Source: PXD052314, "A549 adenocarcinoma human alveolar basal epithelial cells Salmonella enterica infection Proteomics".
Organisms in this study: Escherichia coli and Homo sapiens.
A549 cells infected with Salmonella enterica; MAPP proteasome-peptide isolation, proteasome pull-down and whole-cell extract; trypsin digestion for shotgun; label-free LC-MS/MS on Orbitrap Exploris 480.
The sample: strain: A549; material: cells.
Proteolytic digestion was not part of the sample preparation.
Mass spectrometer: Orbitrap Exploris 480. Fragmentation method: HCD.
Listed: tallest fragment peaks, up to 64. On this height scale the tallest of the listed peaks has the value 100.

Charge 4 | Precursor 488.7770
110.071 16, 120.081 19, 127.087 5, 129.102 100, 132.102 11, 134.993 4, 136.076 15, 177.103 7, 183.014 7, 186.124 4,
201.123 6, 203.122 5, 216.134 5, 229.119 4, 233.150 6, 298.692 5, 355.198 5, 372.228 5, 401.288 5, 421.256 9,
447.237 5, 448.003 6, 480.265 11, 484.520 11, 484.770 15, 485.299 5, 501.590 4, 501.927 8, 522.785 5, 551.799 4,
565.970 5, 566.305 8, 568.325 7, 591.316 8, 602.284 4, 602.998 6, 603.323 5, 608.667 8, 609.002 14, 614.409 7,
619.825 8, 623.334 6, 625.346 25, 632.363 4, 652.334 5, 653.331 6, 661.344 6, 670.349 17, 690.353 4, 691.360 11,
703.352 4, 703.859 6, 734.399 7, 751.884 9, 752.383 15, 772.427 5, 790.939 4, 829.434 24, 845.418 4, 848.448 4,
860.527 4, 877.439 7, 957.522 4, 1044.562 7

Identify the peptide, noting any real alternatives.
1. KKDLKTGHSKGFGFVRF | 0.99

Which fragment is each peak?
129.102	b2(2+)
625.346	y5
829.434	y7
120.081	imm. F
670.349	y12(2+)
110.071	imm. H
484.770	parent-NH3(4+)+i
609.002	y16(3+)+i
484.520	parent-NH3(4+)
421.256	y3
608.667	y16(3+)
619.825	y11(2+)
591.316	y10(2+)
566.305	y15(3+)+i
734.399	y13(2+)
568.325	y4
1044.562	y9
201.123	int DL-CO
661.344	y12-H2O(2+)
355.198	b3-NH3
565.970	y15(3+)
216.134	int SK
447.237	y12(3+)
522.785	y9(2+)
298.692	b5-NH3(2+)
372.228	b3
229.119	int DL
186.124	int KG
957.522	y8
790.939	y14(2+)
848.448	y15(2+)

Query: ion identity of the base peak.
m/z 129.102 represents b2(2+), namely the first 2 residues (KK), charge 2+.

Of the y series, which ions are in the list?
y3, y4, y5, y7, y8, y9, y10, y11, y12, y13, y14, y15 and y16.